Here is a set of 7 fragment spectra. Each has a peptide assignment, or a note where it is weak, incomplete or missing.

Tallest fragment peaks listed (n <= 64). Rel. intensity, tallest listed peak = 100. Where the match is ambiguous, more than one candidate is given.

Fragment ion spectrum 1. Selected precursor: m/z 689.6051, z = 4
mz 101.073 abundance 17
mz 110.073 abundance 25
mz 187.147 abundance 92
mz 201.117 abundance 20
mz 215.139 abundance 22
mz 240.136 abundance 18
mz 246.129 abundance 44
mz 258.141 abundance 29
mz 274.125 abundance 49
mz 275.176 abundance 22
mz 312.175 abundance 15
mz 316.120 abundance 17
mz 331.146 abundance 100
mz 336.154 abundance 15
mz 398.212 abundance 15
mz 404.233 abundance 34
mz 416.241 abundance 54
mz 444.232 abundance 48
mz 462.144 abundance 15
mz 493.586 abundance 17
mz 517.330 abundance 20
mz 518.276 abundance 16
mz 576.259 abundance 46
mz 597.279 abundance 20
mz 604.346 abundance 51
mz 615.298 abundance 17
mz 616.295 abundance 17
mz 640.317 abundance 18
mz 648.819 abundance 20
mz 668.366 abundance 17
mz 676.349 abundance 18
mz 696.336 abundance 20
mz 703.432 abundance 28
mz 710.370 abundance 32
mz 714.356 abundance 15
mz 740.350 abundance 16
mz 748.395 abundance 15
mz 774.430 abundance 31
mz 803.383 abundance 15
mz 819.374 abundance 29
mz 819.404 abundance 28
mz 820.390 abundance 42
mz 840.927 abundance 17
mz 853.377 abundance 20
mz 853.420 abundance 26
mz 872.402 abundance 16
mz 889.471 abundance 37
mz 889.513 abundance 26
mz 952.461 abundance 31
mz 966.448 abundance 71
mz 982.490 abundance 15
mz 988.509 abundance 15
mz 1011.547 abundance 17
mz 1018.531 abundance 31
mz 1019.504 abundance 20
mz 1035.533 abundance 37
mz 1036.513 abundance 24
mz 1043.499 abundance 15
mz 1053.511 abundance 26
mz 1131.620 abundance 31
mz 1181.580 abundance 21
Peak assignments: 331.146 is b(3), 604.346 is y(5), 274.125 is b(2), 444.232 is b(4), 246.129 is a(2), 404.233 is y(3), 1018.531 is y(9), 1131.620 is y(10), 110.073 is immonium H, 648.819 is b(12)²⁺, 101.073 is immonium Q, 316.120 is internal-EDA
Interpretation: C[Carbamidomethyl]LGIPNTAHFANVTQIEDAVSLWAK - very likely, 90%
Modifications: carbamidomethylation on C1
Backbone bonds with an ion: 8 of 24
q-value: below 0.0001
Species: Homo sapiens

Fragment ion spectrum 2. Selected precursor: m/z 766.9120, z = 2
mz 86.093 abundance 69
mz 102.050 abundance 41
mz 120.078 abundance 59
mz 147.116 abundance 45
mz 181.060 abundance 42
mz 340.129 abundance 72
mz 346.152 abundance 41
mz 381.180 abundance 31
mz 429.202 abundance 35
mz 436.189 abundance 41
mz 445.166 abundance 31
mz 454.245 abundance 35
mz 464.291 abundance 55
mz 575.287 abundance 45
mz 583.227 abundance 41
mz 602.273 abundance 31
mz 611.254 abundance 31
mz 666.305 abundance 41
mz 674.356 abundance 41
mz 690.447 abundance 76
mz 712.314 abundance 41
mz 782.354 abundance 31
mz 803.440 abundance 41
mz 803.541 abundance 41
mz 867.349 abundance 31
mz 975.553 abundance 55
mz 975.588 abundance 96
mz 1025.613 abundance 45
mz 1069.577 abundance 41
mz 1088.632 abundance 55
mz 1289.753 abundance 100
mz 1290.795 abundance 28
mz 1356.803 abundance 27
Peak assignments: 1289.753 is y(12), 975.588 is y(9), 690.447 is y(6), 464.291 is y(4), 803.541 is y(7), 445.166 is b(4)
Interpretation: NESNLGDLLLGFLK - very likely, 90%
Modifications: none
Backbone bonds with an ion: 6 of 13
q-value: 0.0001
Species: Homo sapiens

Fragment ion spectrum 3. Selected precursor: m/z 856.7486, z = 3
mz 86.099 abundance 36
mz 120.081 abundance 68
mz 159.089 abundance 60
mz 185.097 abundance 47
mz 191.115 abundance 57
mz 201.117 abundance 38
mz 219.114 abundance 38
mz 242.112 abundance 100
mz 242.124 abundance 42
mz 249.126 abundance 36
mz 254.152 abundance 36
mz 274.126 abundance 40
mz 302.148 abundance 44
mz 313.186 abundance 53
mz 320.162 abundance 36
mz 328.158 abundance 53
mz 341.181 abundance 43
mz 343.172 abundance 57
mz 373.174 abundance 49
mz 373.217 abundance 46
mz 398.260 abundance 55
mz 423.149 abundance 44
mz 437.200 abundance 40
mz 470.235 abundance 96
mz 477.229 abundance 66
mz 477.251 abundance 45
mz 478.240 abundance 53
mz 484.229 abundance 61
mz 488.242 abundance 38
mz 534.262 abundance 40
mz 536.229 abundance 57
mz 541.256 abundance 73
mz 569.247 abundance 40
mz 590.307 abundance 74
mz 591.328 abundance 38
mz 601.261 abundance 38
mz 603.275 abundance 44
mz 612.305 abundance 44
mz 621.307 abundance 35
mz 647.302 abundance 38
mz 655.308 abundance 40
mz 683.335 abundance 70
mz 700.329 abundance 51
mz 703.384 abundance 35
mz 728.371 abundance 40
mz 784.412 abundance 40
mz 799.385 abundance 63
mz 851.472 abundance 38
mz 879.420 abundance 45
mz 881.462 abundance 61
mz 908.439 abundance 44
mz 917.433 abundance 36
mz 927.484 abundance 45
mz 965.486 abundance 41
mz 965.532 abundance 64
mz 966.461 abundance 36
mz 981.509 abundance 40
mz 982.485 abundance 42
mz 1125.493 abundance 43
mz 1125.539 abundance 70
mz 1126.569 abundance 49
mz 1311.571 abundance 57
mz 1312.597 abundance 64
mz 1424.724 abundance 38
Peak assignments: 590.307 is y(5), 1125.539 is y(9), 120.081 is immonium F, 477.229 is y(4), 799.385 is b(8)-H2O, 159.089 is immonium W, 191.115 is a(2), 700.329 is b(7)-H2O, 373.174 is y(3)-NH3, 1126.569 is b(11)-H2O, 302.148 is b(3)-H2O, 603.275 is b(6)-H2O, 965.486 is y(8), 534.262 is b(5), 647.302 is y(10)-H2O²⁺, 219.114 is b(2), 86.099 is immonium L/I, 320.162 is b(3), 917.433 is y(15)-NH3²⁺
Interpretation: AFTVDSPVQQALWC[Carbamidomethyl]DFIISQDK - very likely, 90%
Modifications: carbamidomethylation on C14
Backbone bonds with an ion: 7 of 21
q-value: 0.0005
Species: Homo sapiens

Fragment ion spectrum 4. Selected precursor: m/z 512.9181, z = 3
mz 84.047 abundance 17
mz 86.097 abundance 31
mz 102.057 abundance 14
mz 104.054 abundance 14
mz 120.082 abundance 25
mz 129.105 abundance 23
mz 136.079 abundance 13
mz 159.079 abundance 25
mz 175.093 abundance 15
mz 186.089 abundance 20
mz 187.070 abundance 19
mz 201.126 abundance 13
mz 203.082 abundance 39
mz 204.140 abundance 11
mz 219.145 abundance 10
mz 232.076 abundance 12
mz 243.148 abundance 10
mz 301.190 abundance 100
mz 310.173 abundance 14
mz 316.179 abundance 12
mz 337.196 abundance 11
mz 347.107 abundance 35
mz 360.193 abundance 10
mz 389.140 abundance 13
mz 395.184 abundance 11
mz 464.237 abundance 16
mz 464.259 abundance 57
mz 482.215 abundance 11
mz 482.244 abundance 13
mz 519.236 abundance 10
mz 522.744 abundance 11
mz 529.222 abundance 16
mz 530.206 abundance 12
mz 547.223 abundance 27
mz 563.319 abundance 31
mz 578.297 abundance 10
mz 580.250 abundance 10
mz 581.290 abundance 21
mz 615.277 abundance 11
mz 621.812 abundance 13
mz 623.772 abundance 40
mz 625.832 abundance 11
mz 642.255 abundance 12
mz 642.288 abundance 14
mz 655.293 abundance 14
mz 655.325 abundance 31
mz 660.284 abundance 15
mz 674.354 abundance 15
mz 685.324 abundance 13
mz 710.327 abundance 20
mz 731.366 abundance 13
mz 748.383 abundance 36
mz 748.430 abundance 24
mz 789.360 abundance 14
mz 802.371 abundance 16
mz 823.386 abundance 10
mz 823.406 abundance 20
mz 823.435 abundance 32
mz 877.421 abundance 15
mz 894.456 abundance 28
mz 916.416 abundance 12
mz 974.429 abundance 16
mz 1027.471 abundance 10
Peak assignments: 301.190 is y(3), 464.259 is y(4), 347.107 is b(3), 563.319 is y(5), 86.097 is immonium L/I, 547.223 is b(5), 129.105 is y(1)-H2O, 529.222 is b(5)-H2O, 974.429 is b(9), 674.354 is y(6)-NH3, 102.057 is immonium E, 789.360 is b(7), 642.288 is b(6)-H2O, 731.366 is y(7)-NH3, 136.079 is immonium Y, 232.076 is b(2), 360.193 is internal-VYP
Interpretation: C[Carbamidomethyl]ADVTLEGQVYPGK - near certain, 99%
Modifications: carbamidomethylation on C1
Backbone bonds with an ion: 7 of 13
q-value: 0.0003
Species: Homo sapiens

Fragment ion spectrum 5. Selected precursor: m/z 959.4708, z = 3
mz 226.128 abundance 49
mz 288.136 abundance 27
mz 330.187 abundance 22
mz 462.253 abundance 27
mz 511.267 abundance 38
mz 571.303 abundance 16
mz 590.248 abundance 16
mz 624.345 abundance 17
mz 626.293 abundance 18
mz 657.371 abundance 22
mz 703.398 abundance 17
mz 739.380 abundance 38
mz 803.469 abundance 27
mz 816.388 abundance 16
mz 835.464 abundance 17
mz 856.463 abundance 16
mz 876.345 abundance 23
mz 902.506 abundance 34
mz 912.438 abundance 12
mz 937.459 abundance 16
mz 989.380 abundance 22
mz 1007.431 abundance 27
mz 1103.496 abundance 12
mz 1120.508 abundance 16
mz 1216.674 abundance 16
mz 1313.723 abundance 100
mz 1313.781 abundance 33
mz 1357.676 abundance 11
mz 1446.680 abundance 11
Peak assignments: 1313.723 is y(11), 739.380 is internal-PQWVID, 902.506 is y(8), 462.253 is y(4), 803.469 is y(7), 657.371 is y(11)²⁺, 989.380 is b(10)-H2O, 1120.508 is b(11), 1216.674 is y(10)
Interpretation: DSGGETESMLLNETVPQWVIDITVDK - toss-up, 60%

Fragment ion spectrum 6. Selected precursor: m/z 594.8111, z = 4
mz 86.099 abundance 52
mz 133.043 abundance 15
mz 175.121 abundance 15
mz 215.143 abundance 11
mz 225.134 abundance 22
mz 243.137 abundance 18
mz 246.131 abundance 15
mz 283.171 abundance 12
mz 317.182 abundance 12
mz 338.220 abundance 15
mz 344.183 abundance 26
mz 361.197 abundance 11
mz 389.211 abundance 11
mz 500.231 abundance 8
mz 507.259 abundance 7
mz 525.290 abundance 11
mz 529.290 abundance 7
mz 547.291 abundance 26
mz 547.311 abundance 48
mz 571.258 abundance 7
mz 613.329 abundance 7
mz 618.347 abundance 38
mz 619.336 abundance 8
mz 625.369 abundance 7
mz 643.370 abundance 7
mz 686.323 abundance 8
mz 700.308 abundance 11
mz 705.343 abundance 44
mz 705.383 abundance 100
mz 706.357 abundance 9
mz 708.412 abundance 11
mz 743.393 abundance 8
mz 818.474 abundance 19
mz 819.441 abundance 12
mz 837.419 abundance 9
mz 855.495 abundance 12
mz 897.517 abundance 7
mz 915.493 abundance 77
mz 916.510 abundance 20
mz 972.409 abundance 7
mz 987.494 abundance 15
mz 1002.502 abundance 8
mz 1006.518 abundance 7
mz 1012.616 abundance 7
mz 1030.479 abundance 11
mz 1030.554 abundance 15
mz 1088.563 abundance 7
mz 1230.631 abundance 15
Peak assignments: 915.493 is y(8), 86.099 is immonium L/I, 618.347 is y(5), 547.291 is y(4), 344.183 is y(6)-H2O²⁺, 243.137 is b(2), 133.043 is immonium C(cam), 175.121 is y(1), 1230.631 is y(11), 361.197 is y(2), 743.393 is y(13)-H2O²⁺, 1002.502 is y(18)-NH3²⁺, 507.259 is y(9)-NH3²⁺, 529.290 is y(4)-H2O, 643.370 is b(6)
Interpretation: ELLSSLTEC[Carbamidomethyl]LTVDPLSASVWR - very likely, 90%
Modifications: carbamidomethylation on C9
Backbone bonds with an ion: 8 of 20
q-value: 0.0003
Species: Homo sapiens

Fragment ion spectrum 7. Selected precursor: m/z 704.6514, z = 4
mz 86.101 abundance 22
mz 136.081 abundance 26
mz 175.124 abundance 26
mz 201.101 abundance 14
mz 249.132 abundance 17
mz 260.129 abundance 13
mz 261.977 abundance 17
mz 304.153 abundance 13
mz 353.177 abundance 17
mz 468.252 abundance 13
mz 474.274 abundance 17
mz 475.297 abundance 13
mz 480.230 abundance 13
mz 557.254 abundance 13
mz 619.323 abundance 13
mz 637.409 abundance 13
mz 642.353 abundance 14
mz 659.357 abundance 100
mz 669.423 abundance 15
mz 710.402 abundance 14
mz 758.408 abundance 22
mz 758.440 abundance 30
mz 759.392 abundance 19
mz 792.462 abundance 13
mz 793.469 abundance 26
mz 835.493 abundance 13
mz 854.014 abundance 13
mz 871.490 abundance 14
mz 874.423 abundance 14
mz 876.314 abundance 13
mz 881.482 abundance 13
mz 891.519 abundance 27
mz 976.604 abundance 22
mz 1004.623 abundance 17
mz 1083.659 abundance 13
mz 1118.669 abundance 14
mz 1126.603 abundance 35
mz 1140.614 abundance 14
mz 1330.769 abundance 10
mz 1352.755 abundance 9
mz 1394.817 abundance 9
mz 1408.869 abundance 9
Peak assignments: 659.357 is y(6), 758.408 is y(7), 474.274 is y(4), 871.490 is y(8)
Interpretation: YGPVFTIYLGPWRPVVVLVGQEAVR - toss-up, 60%

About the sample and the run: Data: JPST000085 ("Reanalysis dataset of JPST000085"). Sample from Homo sapiens. The enzyme used for digestion was trypsin. Data acquired on TripleTOF 5600.